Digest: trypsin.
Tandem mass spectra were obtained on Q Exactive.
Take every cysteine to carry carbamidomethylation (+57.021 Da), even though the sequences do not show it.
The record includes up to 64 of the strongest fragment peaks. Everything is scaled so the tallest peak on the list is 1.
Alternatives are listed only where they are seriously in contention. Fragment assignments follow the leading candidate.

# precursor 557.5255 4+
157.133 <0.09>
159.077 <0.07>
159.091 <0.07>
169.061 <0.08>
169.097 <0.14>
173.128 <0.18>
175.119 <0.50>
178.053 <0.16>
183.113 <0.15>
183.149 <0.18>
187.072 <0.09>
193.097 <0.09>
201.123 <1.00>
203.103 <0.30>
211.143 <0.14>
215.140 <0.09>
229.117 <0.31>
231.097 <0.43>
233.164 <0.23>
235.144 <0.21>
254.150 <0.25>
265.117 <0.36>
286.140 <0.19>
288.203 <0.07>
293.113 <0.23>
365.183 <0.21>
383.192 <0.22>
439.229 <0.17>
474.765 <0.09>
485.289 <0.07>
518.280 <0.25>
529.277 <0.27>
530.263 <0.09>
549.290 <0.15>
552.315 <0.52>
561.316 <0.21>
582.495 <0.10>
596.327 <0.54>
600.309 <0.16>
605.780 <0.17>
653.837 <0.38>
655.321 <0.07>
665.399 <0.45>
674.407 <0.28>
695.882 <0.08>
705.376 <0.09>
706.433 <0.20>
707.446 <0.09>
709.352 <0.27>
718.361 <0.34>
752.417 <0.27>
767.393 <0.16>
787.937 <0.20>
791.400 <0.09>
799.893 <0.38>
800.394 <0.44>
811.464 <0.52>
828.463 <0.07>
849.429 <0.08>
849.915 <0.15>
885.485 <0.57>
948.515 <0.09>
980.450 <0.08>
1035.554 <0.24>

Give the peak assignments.
175.12 [y1]; 288.20 [y2]; 561.32 [y4]; 674.41 [y5]; 811.46 [y6]; 948.52 [y7]; 474.77 [y7++]; 1035.55 [y8]; 518.28 [y8++]; 596.33 [y10++]; 653.84 [y11++]; 718.36 [y12++]; 799.89 [y13++]; 849.43 [y14++]; 187.07 [b2]; 709.35 [y12-H2O++]; 169.06 [b2-H2O]; 383.19 [b4-H2O]; 159.08 [a2]; 800.39 [y13++ M+1]

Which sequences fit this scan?
* EGITEVYEDGVSHHLCLLR: firm, 99%